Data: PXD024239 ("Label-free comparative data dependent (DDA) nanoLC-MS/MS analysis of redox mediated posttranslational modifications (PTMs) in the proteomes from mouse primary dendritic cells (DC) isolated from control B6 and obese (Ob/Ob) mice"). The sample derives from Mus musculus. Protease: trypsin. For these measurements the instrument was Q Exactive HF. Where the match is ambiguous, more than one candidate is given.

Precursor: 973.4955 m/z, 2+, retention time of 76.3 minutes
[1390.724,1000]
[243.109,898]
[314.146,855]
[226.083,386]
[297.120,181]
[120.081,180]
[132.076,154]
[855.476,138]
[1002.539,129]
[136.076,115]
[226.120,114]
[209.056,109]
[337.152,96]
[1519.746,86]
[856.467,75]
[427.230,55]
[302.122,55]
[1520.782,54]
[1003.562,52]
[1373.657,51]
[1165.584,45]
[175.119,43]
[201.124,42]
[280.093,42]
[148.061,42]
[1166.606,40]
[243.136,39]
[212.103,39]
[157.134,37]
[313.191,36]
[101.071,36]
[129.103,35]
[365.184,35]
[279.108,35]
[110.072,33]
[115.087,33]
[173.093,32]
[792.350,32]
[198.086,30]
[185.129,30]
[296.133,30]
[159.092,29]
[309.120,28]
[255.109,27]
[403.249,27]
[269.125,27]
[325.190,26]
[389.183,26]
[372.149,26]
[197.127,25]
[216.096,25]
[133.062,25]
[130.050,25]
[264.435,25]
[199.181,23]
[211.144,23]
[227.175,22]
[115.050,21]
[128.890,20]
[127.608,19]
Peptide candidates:
#1 NQAIEPQYFGLSYLFR, probability 0.99
PTMs: none
Elemental formula: C92H132N22O25
Theoretical neutral mass: 1944.9734 Da
Error: +1.6 ppm
Bonds covered: 7 of 15
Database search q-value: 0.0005
Species: Mus musculus
Cleavage: one end was not made by the enzyme
Residues the ladder does not order: N1-Q2, P6-Y8, G10-F15
Fragment matches: y1 175.119, y7 855.476, y8 1002.539, y11 1390.724, y12 1519.746, b2 243.109, b3 314.146, b4 427.230, b2-NH3 226.083, b3-H2O 296.133, b3-NH3 297.120, int AI-CO 157.134, int AI 185.129, int LS 201.124, int PQ 226.120, int IE 243.136, int PQY 389.183, imm(Q) 101.071, imm(F) 120.081, imm(Y) 136.076